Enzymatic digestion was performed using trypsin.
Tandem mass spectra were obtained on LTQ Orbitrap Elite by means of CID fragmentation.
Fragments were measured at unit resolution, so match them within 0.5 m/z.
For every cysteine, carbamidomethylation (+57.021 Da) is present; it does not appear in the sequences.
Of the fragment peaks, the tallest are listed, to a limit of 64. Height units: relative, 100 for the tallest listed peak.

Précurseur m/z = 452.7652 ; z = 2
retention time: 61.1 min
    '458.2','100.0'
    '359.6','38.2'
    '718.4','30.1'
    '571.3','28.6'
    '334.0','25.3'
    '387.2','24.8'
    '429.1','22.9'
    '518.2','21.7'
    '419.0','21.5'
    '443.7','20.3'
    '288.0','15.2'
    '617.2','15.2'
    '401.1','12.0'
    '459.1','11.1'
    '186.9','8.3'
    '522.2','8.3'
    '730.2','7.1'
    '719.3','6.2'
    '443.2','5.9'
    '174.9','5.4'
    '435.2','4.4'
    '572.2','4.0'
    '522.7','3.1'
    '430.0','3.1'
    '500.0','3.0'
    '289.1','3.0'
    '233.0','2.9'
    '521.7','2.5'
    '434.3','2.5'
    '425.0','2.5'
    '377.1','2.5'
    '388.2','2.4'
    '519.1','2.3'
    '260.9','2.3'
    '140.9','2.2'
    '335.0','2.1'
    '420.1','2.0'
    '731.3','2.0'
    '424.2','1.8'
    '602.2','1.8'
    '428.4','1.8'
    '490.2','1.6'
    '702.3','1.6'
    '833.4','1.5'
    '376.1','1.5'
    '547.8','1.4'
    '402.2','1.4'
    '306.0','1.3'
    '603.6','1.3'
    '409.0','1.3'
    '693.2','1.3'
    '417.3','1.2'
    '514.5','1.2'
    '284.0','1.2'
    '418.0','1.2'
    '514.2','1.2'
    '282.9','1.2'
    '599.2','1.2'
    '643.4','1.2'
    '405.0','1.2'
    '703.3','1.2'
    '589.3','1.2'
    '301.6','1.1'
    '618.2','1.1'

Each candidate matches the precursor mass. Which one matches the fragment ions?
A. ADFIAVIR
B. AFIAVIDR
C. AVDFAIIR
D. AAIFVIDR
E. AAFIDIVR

Pick A, ADFIAVIR. b and y ions matched: 14 for A, 4 for B, 7 for C, 4 for D and 6 for E.

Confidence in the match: confident, 99%
Explained peaks: {"174.9": "y1", "288.0": "y2", "387.2": "y3", "458.2": "y4", "571.3": "y5", "718.4": "y6", "359.6": "y6++", "186.9": "b2", "334.0": "b3", "518.2": "b5", "617.2": "b6", "730.2": "b7", "429.1": "b4-H2O", "500.0": "b5-H2O", "443.7": "precursor-H2O++", "388.2": "y3 iso1", "430.0": "b4-H2O iso1", "459.1": "y4 iso1", "519.1": "b5 iso1", "572.2": "y5 iso1", "618.2": "b6 iso1", "719.3": "y6 iso1", "731.3": "b7 iso1"}